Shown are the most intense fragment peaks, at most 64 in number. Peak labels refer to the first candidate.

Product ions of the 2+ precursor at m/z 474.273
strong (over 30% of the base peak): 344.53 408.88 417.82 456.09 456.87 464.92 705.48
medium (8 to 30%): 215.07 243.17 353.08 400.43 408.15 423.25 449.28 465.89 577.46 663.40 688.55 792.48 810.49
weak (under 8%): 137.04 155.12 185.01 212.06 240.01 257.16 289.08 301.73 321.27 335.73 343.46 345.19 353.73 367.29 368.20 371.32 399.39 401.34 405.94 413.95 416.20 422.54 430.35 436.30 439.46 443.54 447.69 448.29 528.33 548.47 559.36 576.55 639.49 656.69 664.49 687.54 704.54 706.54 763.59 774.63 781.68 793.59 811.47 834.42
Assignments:
- y2 +K[Label:13C(6)15N(2)]R[Label:13C(6)15N(4)], 321.27
- y3 +Q, 449.28
- y4 +Q, 577.46
- y5 +Q, 705.48
- y6 +E, 834.42
- y6++, 417.82
- b2 +IE, 243.17
- b3 +Q, 371.32
- b6 +QQK[Label:13C(6)15N(2)], 763.59
- y4-H2O, 559.36
- y6-H2O++, 408.88
- a2, 215.07
- b3-H2O or y5++, 353.08
- precursor-H2O++, 464.92
- y5 M+1, 706.54
Possible peptides:
1) IEQQQK[Label:13C(6)15N(2)]R[Label:13C(6)15N(4)]	confident, 99%
Elemental formula: C26[13C]12H68N8[15N]6O13; Calculated mass: 946.5315 Da; Backbone bonds with an ion: 6 of 6; Protein match: 5-methyltetrahydropteroyltriglutamate--homocysteine methyltransferase (metE, A6QE38); Neutral mass: 946.531 Da; Order taken from the database: none

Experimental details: Taxonomy: Staphylococcus aureus subsp. aureus str. Newman. Digest: trypsin. Fragment ions were generated by CID. Fragment masses are of low resolution, good to about 0.5 m/z.